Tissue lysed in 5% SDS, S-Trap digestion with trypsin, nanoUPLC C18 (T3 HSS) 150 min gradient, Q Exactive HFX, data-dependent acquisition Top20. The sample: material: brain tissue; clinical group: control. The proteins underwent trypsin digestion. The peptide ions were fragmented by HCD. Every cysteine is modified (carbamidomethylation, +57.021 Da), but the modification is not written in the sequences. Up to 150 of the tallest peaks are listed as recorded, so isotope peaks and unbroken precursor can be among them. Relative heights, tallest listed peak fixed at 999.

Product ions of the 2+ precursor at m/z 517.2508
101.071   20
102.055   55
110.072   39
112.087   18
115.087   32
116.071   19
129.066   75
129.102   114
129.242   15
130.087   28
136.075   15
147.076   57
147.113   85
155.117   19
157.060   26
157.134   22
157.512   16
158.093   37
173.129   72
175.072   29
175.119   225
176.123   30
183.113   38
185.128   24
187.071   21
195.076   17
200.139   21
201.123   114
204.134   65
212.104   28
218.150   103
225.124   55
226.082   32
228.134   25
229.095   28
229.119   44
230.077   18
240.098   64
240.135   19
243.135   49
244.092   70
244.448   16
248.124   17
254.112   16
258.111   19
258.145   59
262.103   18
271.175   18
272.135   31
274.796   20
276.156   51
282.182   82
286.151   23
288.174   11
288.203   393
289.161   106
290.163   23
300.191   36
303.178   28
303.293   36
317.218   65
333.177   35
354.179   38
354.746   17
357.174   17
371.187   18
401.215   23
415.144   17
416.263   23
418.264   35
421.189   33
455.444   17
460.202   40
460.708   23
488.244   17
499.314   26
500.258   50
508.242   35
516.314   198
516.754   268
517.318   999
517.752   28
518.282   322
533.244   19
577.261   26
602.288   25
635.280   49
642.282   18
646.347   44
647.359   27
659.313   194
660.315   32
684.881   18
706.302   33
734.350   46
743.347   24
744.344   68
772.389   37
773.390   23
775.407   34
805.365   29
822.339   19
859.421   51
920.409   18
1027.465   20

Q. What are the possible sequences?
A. SSSLGNSPER
Confidence: firm

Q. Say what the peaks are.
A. 102.055 = immonium E; 112.087 = immonium R-NH3; 147.076 = a2; 157.060 = b2-H2O; 158.093 = y1-NH3; 175.072 = b2; 175.119 = y1; 176.123 = y1 13C; 240.135 = int. SLG-H2O; 244.092 = b3-H2O; 258.145 = int. SLG; 262.103 = b3; 286.151 = y2-H2O; 357.174 = b4-H2O; 401.215 = y3; 488.244 = y4; 508.242 = p-H2O 2+; 602.288 = y5; 642.282 = y6-NH3; 659.313 = y6; 660.315 = y6 13C; 772.389 = y7; 773.390 = y7 13C; 859.421 = y8

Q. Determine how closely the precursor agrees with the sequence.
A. Error in ppm: +3.3 (calculated m/z 517.2491).

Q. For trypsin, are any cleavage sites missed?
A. There are none.